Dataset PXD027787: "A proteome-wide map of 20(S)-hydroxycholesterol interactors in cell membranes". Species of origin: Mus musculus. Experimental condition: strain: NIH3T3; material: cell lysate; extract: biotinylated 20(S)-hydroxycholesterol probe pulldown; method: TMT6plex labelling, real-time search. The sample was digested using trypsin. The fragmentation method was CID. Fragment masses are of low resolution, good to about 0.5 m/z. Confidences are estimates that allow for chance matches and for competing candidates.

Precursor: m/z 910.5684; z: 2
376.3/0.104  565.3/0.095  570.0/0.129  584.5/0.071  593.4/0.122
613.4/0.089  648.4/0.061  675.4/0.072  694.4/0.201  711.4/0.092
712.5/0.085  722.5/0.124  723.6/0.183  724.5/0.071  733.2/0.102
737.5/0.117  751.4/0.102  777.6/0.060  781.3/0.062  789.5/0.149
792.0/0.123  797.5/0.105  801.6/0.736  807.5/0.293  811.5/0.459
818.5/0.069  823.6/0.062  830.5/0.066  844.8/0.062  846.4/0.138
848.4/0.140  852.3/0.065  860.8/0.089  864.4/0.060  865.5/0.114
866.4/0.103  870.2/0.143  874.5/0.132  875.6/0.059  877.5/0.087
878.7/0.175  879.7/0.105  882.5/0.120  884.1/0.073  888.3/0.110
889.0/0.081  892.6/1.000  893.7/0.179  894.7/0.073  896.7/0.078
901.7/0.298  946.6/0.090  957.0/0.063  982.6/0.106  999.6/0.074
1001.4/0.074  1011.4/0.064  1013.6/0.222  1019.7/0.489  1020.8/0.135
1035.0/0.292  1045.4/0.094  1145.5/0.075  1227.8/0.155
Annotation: 376.3 -> y(1) +K(tmt), 801.6 -> y(5), 1013.6 -> y(7) +VL, 593.4 -> b(3) +(tmt)-SLY, 694.4 -> b(4) +T, 807.5 -> b(5) +L, 1019.7 -> b(7) +VL, 896.7 -> y(6)-18, 789.5 -> b(5)-18, 565.3 -> a(3), 1227.8 -> y(9) or b(9)-17, 901.7 -> p-18(2+), 1020.8 -> b(7)+i
Proposed sequence: (tmt)-SLYTLVLPQISK(tmt) - probable
Precursor mass error: -0.1 ppm; Intensity explained: 33%; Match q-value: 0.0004; Protein match: FAST kinase domain-containing protein 4 (Tbrg4, Q91YM4); Residues: 150-161; Taxon: Mus musculus